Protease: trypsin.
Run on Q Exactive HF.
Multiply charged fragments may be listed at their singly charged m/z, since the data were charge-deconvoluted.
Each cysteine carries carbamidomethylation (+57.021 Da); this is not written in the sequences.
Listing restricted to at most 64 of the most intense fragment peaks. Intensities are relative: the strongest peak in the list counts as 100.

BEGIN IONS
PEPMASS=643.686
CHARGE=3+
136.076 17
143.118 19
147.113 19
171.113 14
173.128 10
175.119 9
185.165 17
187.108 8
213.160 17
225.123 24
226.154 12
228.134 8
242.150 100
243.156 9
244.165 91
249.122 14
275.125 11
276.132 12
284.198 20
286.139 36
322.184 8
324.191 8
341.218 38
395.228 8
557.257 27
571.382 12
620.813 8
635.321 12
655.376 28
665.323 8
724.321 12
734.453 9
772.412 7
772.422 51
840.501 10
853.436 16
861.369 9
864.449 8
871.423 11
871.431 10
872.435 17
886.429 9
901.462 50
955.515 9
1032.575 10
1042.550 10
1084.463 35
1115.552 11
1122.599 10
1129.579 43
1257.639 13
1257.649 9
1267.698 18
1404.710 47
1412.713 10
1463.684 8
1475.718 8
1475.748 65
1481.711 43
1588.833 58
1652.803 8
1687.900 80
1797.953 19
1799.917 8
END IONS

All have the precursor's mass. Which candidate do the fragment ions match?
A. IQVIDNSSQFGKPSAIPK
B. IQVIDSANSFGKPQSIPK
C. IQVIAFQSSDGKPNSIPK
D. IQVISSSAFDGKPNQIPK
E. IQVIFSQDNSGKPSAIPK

Answer: C
b and y ions matched in the spectrum: 7 for A, 7 for B, 14 for C, 8 for D and 7 for E.

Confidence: near certain, 99%
Peaks accounted for:
147.11	y1
244.17	y2
655.38	y6
840.50	y8
955.52	y9
1042.55	y10
1129.58	y11
1257.64	y12
1404.71	y13
1475.75	y14
1588.83	y15
1687.90	y16
242.15	b2
341.22	b3
226.15	y2-18
620.81	y12-17^2
1797.95	y17-18
225.12	b2-17
324.19	b3-17
1257.65	b12-17
185.17	int. VI-28
213.16	int. VI
228.13	int. QV
276.13	int. FQ
284.20	int. VIA